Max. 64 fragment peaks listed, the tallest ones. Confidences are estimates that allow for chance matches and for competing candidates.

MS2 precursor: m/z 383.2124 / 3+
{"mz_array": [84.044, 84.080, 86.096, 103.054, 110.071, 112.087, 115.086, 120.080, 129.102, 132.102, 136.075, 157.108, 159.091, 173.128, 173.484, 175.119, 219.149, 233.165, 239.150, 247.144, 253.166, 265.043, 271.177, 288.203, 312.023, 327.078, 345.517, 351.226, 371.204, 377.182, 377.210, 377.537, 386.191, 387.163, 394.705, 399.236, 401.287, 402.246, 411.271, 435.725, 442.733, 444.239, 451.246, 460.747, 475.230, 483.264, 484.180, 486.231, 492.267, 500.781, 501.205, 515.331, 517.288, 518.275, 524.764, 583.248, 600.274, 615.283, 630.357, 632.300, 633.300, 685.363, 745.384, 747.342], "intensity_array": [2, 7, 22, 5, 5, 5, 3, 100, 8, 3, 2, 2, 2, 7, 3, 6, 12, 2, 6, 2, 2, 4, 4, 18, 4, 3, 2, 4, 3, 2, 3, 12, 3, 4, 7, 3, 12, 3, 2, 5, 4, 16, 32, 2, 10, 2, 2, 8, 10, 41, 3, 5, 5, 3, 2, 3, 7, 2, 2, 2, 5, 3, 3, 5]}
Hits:
  FVRDDNIRL (confidence 0.99)
Calculated mass: 1146.6146 Da
Precursor mass error: +0.7 ppm
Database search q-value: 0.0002
Protein match: Eukaryotic elongation factor 2 kinase (EEF2K, O00418)
Residues: 245-253
Organism: Homo sapiens
Order not shown by the fragments: none
Peak assignments: 120.08 [immonium F]; 500.78 [y8++]; 451.25 [y7++]; 86.10 [immonium L/I]; 288.20 [y2]; 401.29 [y3]; 377.54 [precursor-NH3+++]; 219.15 [a2]; 492.27 [y8-NH3++]; 486.23 [VRDD internal]; 633.30 [b5]; 747.34 [b6]; 112.09 [immonium R-NH3]; 515.33 [y4]; 442.73 [y7-NH3++]; 387.16 [RDD internal]; 271.18 [y2-NH3]; 518.28 [b4]; 132.10 [y1]; 377.21 [precursor-H2O+++]; 501.21 [RDDN internal]; 745.38 [y6]; 371.20 [VRD internal]; 247.14 [b2]; 630.36 [y5]; 615.28 [b5-H2O]

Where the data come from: The biological material was derived from Homo sapiens. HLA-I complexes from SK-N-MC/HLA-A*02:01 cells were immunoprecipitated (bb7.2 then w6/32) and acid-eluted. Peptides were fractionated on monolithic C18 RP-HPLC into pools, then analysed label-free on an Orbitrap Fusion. Sample conditions: run type: fraction series; strain: SK-N-MC expressing HLA-A*02:01; material: cells; health: Ewing sarcoma; treatment: interferon gamma; dose: 100 IU/mL; time: 24 h; extract: HLA class I peptides (bb7.2 immunoprecipitation); fraction: 9. Measurement was carried out with no protease digestion. Which instrument and fragmentation? Orbitrap Fusion and HCD.